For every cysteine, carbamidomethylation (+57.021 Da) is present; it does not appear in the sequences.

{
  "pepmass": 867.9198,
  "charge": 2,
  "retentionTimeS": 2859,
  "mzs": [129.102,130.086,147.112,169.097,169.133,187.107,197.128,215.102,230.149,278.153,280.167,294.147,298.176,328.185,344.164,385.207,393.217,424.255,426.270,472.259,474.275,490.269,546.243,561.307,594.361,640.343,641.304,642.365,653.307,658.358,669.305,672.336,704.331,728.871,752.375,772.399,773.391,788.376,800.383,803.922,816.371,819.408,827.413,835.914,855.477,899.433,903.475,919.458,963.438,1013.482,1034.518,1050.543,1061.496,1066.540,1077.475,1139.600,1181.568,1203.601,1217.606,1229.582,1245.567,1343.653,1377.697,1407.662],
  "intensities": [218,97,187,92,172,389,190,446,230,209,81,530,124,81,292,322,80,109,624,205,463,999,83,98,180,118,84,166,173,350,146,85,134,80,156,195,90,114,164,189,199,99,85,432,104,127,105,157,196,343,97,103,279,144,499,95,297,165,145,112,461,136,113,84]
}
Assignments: y1-H2O (129.102) | y1-NH3 (130.086) | y1 (147.112) | PA internal (169.097) | PV-CO internal (169.133) | a2 (187.107) | PV internal (197.128) | b2 (215.102) | y2-CH4SO (230.149) | y2 (294.147) | b3 (328.185) | PVM[+15.9949] internal (344.164) | b4 (385.207) | y3 (393.217) | y4-CH4SO (426.270) | y4-H2O (472.259) | y4 (490.269) | HFFN internal (546.243) | y5 (561.307) | y6-CH4SO (594.361) | a6 (641.304) | y6 (658.358) | b6 (669.305) | y12++ (704.331) | b7-CH4SO (752.375) | y7 (772.399) | a7 (788.376) | b7 (816.371) | y8-CH4SO (855.477) | y8 (919.458) | b8 (963.438) | b9-CH4SO (1013.482) | y9 (1066.540) | b9 (1077.475) | y10-CH4SO (1139.600) | b11-CH4SO (1181.568) | y10 (1203.601) | b11 (1245.567) | y12-CH4SO (1343.653) | b13-CH4SO (1377.697) | y12 (1407.662)
ID: DVIGM[+15.9949]HFFNPAPVM[+15.9949]K [almost certain]
Elemental formula: C79H119N19O21S2 | Error: -1.1 ppm | Share of listed intensity explained: 73% | Bond coverage: 13 of 14 | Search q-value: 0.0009 | Source protein: 3-hydroxybutyryl-CoA dehydrogenase (HMP0721_1665, E6MHW0) | Protein positions: 132-146

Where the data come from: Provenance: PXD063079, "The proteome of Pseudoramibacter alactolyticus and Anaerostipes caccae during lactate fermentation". The study's record names Anaerostipes caccae and Pseudoramibacter alactolyticus. Sample conditions: material: cells; time: mid-exponential phase. The digesting enzyme was trypsin. Spectra were acquired by HCD fragmentation; the instrument was Q Exactive.